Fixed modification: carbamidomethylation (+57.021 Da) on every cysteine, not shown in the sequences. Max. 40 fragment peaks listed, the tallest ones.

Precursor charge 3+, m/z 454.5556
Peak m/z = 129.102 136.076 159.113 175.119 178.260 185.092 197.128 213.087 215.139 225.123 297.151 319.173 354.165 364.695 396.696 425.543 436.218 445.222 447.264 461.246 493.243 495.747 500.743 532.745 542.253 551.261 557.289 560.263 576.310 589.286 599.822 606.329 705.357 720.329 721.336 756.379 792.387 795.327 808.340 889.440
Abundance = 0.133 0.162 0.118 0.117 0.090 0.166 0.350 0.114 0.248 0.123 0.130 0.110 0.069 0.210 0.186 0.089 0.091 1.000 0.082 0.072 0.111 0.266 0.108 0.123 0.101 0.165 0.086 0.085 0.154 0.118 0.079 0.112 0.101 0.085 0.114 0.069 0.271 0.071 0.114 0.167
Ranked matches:
1) ELETPSEEKSGR	almost certain
Modifications: none
Chemical formula: C55H92N16O24
Share of listed intensity explained: 55%
Backbone bonds with an ion: 9 of 11
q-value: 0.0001
From protein: Brevican core protein (Bcan, Q61361)
Organism: Mus musculus
Measured neutral mass: 1360.645 Da
Residues the ladder does not order: E1-L2, S10-G11
Fragment ions: y1 (175.119), PS internal (185.092), a2 (215.139), b2-18 (225.123), y3 (319.173), b3-18 (354.165), y7^2+ (396.696), y8-18^2+ (436.218), y8^2+ (445.222), y4 (447.264), y9^2+ (495.747), y10-18^2+ (551.261), y10^2+ (560.263), y5 (576.310), y6 (705.357), y7 (792.387), y8 (889.440)

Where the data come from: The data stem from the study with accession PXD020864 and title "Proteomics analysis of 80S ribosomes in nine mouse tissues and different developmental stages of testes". The sample was sourced from Mus musculus. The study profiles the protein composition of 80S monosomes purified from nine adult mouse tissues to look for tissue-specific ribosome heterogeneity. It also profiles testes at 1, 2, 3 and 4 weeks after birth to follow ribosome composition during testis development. 80S monosomes isolated; proteins extracted in urea buffer, trypsin digested, desalted on tC18 Sep-Pak; nanoLC (Easy-nLC 1200, PepMap C18 trap and 25 cm analytical column) coupled to Orbitrap Fusion Lumos. Conditions of this sample: material: brain; time: adult; extract: 80S ribosome (monosome) proteins. Proteins were proteolysed with trypsin. Spectra were acquired by HCD fragmentation; the instrument was Orbitrap Fusion Lumos.